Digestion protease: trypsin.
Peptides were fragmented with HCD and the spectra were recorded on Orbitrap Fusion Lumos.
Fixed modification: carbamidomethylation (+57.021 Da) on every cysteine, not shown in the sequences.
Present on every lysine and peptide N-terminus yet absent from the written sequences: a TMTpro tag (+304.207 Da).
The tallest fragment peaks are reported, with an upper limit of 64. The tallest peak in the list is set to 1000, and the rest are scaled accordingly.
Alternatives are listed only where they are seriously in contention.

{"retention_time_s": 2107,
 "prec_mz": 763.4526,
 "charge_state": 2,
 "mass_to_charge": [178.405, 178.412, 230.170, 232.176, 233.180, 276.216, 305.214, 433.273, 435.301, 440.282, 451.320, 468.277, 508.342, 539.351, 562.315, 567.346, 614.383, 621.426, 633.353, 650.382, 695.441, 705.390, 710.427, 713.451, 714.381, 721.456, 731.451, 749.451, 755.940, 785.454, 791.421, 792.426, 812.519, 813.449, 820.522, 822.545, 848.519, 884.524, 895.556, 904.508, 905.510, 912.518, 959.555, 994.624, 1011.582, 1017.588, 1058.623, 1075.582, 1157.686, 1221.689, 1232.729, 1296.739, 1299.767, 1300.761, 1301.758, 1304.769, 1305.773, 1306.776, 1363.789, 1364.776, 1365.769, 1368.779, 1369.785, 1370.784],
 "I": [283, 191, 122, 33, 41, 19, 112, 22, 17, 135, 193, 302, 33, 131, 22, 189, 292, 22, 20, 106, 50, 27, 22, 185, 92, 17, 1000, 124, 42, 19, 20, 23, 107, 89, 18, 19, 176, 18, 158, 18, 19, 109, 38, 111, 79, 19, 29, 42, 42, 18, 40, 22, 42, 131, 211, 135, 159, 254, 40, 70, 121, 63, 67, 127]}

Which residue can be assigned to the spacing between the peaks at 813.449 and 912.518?
gap=99.069; residue=valine (V); residue mass=99.068

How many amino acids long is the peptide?
It has 7 residues.

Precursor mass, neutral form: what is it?
It is 1524.891 Da, since (m/z − 1.00728) × 2 gives that value.

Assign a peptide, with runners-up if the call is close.
YVM(+15.99)VVYK
Assignment confidence: 0.99
Competing matches: nothing close

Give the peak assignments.
whole tag 305.214; a1 440.282; y1 451.320; b1 468.277; a2 539.351; b2 567.346; y2 614.383; b3-CH4SO 650.382; y3-H2O 695.441; y3 713.451; b3 714.381; parent-CH4SO++ 731.451; b4-CH4SO 749.451; a4 785.454; y4 812.519; b4 813.449; b5-CH4SO 848.519; a5 884.524; y5-CH4SO 895.556; b5 912.518; y5 959.555; y6-CH4SO 994.624; b6-CH4SO 1011.582; y6 1058.623; b6 1075.582

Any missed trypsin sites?
No.

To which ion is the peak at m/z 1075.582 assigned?
Identity of m/z 1075.582: b6 - the first 6 residues (YVMVVY), charge 1+.

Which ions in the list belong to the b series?
b1, b2, b3, b4, b5 and b6.

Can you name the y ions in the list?
y1, y2, y3, y4, y5 and y6.